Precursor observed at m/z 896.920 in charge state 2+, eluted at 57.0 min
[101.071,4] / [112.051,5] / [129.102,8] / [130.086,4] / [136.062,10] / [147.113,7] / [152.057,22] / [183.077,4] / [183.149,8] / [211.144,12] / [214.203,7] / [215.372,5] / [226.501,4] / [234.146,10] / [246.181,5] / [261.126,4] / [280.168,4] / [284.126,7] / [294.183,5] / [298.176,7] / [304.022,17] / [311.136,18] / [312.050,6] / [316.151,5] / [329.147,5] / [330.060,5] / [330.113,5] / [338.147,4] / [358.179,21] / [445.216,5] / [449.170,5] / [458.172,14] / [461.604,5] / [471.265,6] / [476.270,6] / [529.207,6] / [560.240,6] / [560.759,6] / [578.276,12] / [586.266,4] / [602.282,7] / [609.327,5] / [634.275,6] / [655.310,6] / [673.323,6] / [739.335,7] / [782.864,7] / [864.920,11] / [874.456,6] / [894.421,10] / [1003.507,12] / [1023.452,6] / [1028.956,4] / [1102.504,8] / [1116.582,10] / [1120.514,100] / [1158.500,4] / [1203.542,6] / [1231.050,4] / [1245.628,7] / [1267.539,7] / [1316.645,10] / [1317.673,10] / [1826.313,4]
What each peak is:
147.113: y1+ +K
234.146: y2+ +S
578.276: y6+
894.421: y9+ +STQ
1023.452: y10+ +E
1120.514: y11+ +P
560.759: y11++
1267.539: y12+ +M(ox)
634.275: y12++
739.335: y14++ +PL
782.864: y15++ +S
316.151: b3+ +IDS
673.323: b6+ +PLM(ox)
129.102: y1-H2O+
130.086: y1-NH3+
1102.504: y11-H2O+
1203.542: y12-CH4SO+
609.327: b6-CH4SO+
655.310: b6-H2O+
864.920: precursor-CH4SO++
280.168: internal-SPL-H2O
298.176: internal-SPL
358.179: internal-PLM(ox)
101.071: Imm-Q
Possible peptides:
  IDSPLM(ox)PESTQSGAESK	0.99
Modified residues: oxidation on M6
Elemental formula: C73H121N19O31S
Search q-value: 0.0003
Protein's organism: Helicobacter cinaedi
Stretches of unproven order: I1-D2, P4-L5, S9-Q11, S12-E15

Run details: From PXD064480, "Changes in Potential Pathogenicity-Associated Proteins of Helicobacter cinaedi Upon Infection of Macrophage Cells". Taxonomy: Helicobacter cinaedi CCUG 18818 = ATCC BAA-847. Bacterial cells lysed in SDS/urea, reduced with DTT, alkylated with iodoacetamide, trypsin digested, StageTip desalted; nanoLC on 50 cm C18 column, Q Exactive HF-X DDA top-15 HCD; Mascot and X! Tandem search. Recorded for this sample: strain: ATCC BAA-847. Digestion enzyme: trypsin.